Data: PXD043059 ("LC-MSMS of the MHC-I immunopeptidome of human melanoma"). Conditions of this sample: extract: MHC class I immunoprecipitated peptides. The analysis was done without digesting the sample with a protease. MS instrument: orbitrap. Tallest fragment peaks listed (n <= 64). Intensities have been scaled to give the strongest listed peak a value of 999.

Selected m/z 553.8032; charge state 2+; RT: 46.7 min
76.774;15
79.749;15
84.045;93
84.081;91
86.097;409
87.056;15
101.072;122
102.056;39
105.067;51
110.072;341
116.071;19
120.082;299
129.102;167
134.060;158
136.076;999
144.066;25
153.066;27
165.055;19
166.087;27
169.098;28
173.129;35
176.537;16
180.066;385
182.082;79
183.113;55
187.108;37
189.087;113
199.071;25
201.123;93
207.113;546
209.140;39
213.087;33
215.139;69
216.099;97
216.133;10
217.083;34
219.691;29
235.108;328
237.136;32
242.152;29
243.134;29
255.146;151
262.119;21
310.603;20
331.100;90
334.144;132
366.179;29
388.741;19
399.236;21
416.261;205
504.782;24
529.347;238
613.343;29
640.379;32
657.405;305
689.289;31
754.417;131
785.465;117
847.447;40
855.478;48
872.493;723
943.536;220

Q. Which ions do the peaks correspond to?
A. 416.261 (y3 +RQI), 529.347 (y4 +I), 657.405 (y5 +Q), 785.465 (y6 +Q), 872.493 (y7 +S), 943.536 (y8 +A), 235.108 (b2 +YA), 847.447 (b7), 242.152 (y2-H2O), 243.134 (y2-NH3), 399.236 (y3-NH3), 640.379 (y5-NH3), 855.478 (y7-NH3), 207.113 (a2), 216.099 (int. SQ), 84.045 (immonium Q-NH3), 86.097 (immonium L/I), 101.072 (immonium Q), 136.076 (immonium Y)

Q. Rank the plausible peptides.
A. YASQQIRQI (0.99)

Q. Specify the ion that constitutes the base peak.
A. The ion immonium Y gives the peak at m/z 136.076; it corresponds to the immonium ion of tyrosine.

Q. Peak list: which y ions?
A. y3, y4, y5, y6, y7 and y8.

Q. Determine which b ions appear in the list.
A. b2 and b7.